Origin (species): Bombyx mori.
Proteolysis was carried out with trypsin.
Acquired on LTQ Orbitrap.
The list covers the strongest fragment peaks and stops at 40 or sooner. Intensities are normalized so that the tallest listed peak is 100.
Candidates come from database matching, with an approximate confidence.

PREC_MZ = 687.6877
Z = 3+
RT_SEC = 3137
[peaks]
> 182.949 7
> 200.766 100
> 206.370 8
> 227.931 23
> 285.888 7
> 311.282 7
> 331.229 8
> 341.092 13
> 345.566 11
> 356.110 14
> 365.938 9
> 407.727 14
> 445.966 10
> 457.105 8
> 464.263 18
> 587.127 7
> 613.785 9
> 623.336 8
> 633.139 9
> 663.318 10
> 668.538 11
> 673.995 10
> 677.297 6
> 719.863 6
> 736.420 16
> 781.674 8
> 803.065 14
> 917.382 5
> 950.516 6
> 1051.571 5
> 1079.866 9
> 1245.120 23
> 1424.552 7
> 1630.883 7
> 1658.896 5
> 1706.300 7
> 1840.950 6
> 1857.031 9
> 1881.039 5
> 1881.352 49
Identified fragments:
m/z 613.785: b10^2
m/z 623.336: y5
m/z 663.318: b11^2
m/z 719.863: b12^2
m/z 736.420: y6
m/z 950.516: y8
m/z 1051.571: y9
Best match: HKPELQ[Deamidated]EFTN[Deamidated]VITDIFK - 0.70
Measured neutral mass: 2060.041 Da